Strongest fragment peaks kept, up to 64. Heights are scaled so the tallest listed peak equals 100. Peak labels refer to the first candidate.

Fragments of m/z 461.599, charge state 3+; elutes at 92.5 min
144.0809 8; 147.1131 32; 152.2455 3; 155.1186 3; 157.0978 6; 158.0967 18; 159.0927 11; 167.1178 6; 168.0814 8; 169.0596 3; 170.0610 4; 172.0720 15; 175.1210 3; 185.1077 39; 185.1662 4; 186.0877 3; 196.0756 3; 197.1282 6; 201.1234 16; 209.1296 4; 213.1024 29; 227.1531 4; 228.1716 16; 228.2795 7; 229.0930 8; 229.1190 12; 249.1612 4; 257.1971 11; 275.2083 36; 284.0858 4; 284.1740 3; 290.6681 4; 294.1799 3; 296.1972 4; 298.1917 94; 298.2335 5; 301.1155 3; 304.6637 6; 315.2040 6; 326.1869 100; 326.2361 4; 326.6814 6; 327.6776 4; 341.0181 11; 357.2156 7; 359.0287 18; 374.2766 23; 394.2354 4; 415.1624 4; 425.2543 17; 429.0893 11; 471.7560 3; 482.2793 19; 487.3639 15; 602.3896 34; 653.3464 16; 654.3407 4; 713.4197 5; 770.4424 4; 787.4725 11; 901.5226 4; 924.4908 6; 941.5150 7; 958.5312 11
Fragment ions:
147.1131: y1
157.0978: internal VG
159.0927: imm(W)
172.0720: internal GN
186.0877: internal GQ
201.1234: internal DI-CO
228.1716: internal VK
229.0930: internal GNG
229.1190: internal DI
257.1971: y2-H2O
275.2083: y2
298.1917: a2
301.1155: internal GQD
326.1869: b2
357.2156: y6-NH3++
374.2766: y3
394.2354: y7++
425.2543: b3
482.2793: b4
487.3639: y4
602.3896: y5
653.3464: b6
713.4197: y6-NH3
770.4424: y7-NH3
787.4725: y7
901.5226: y8
941.5150: y9-NH3
958.5312: y9
Matches:
  [Delta:H(2)C(2)]-LWVGNGQDIVKK | good, 90%
PTMs: an acetaldehyde adduct on the N-terminus
Theoretical neutral mass: 1381.7718 Da
Bonds covered: 10 of 11
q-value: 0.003
Precursor neutral mass: 1381.775 Da
Stretches of unproven order: L1-W2

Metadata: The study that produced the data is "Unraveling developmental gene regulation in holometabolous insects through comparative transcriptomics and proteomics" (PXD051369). Taxon: Bombyx mori. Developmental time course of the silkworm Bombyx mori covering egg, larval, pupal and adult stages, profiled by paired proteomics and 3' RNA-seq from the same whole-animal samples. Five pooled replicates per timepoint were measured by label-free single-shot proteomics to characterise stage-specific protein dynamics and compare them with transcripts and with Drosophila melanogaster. Sample conditions: material: whole animal; time: egg, freshly laid (white); stage: egg. Enzyme: trypsin. Fragmentation by HCD; spectra measured on Orbitrap Exploris 480.